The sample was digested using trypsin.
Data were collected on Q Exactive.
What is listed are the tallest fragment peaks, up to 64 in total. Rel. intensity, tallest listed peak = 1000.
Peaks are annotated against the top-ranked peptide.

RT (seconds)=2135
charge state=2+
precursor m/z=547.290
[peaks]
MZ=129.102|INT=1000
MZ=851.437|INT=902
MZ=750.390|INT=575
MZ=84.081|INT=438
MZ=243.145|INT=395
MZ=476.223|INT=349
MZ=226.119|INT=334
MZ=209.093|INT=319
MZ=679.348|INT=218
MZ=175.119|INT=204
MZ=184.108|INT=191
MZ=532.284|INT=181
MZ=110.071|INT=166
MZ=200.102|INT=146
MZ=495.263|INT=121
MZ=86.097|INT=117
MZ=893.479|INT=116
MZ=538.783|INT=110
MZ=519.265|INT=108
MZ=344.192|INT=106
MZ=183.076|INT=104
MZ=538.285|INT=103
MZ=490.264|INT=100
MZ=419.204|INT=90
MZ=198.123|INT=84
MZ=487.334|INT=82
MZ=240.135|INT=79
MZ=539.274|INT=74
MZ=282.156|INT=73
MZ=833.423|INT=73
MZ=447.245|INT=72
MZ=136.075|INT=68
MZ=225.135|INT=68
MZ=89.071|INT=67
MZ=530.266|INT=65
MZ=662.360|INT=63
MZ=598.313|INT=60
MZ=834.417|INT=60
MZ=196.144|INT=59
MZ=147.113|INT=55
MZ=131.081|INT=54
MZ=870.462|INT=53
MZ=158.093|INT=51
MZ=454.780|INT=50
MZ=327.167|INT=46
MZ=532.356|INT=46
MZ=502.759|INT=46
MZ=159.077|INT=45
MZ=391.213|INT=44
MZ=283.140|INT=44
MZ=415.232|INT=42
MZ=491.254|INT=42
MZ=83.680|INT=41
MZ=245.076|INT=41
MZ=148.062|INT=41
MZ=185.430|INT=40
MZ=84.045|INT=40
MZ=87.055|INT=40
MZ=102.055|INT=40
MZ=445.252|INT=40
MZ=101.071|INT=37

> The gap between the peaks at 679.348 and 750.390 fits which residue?
The distance between the peaks is 71.042, which fits the residue mass of alanine (A), 71.037.

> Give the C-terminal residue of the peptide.
Residue: arginine (R).

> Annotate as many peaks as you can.
immonium K-NH3 84.081, a1 87.055, y1-NH3 158.093, y1 175.119, b2-H2O 225.135, b2-NH3 226.119, b2 243.145, b3-NH3 327.167, b3 344.192, b4 415.232, y4 445.252, y9(2+) 490.264, y5 532.284, precursor-H2O(2+) 538.285, precursor-NH3(2+) 538.783, y6 679.348, y7 750.390, y8-H2O 833.423, y8-NH3 834.417, y8 851.437

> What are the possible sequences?
1. NKTAFSNVGR 99%

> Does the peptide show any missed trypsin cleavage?
The count is 1, after K2.

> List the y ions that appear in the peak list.
y1, y4, y5, y6, y7, y8 and y9.